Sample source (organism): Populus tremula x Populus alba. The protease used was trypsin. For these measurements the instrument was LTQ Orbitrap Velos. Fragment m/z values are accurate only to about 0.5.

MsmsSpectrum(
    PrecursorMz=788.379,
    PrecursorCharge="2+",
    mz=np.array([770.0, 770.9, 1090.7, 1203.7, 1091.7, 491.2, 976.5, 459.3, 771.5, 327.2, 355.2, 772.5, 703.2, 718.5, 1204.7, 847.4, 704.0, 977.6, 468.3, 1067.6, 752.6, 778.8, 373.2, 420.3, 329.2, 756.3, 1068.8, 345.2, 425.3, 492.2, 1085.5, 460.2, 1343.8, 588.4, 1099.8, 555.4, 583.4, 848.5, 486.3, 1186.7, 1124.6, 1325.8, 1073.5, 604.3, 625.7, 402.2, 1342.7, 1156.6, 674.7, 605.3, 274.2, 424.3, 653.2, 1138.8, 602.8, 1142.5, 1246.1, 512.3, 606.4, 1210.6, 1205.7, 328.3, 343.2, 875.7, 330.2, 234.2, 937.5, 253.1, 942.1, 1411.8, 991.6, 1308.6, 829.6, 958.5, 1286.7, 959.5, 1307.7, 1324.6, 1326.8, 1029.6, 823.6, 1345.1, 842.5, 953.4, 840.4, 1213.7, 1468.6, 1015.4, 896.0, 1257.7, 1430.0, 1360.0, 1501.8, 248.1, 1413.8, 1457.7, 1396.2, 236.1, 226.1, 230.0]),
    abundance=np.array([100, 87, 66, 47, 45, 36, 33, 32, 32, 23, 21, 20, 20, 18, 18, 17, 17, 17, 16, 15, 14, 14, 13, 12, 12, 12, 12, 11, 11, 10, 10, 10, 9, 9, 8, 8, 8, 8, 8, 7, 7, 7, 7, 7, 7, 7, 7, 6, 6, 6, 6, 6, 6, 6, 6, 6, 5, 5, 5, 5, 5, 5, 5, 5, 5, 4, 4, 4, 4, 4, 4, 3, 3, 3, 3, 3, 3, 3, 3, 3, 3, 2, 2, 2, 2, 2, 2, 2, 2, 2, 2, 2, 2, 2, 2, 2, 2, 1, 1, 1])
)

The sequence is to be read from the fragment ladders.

The 2+ precursor ion, m/z 788.379, has neutral mass 1574.743 Da.

y-ion series, C-terminus onward, starting at 19.018 (water plus a proton):
y2 234.2: +215.2 = a gap that may be K/Q + S, or N + T (this step gives no order)
y3 420.3: +186.1 = E(+57.02)
y4 491.2: +70.9 = A
y5 604.3: +113.1 = L/I
y6 718.5: +114.2 = N
y7 847.4: +128.9 = E
y8 976.5: +129.1 = E
y9 1090.7: +114.2 = N
y10 1203.7: +113.0 = L/I
MH+ - last y ion: 372.1 = maybe W + W

Stepping through the b ions from the N-terminus, beginning from a proton (1.007):
b? 274.2: +273.2 = a gap that may be C(+57.02) + L/I, or S + W (this step gives no order)
b? 373.2: +99.0 = V
b? 486.3: +113.1 = L/I
b? 1085.5: +599.2 = a gap, left open
b? 1156.6: +71.1 = A
Gap from the last b ion to MH+ - H2O: 401.1 = a gap, left open

So far the sequence reads (273.2 Da)VLNEENLAE[Carbamidomethyl](215.2 Da), with masses in place of the unread parts. Any L could be I.

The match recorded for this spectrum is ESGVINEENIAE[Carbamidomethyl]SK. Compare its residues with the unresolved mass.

The gap of 273.2 is ESG, calculated 273.096.
The gap of 215.2 is SK, calculated 215.127.
The whole peptide comes to 1574.742 Da, against 1574.743 measured.

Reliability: 0.90
Explained peaks: y_2 (234.2) | b_3 (274.2) | a_4 (345.2) | b_4-H2O (355.2) | b_4 (373.2) | y_3-H2O (402.2) | y_3 (420.3) | y_7++ (424.3) | b_5-H2O (468.3) | b_5 (486.3) | y_4 (491.2) | y_4 13C (492.2) | b_6-NH3 (583.4) | y_5 (604.3) | y_6 (718.5) | b_8-H2O (840.4) | y_7 (847.4) | y_7 13C (848.5) | y_8-H2O (958.5) | y_8 (976.5) | y_8 13C (977.6) | b_10-H2O (1067.6) | b_10-H2O 13C (1068.8) | y_9-NH3 (1073.5) | b_10 (1085.5) | y_9 (1090.7) | y_9 13C (1091.7) | b_11 (1156.6) | y_10-NH3 (1186.7) | y_10 (1203.7) | y_10 13C (1204.7) | b_12-H2O (1324.6) | b_12-NH3 (1325.8) | b_12-NH3 13C (1326.8) | b_13-H2O (1411.8)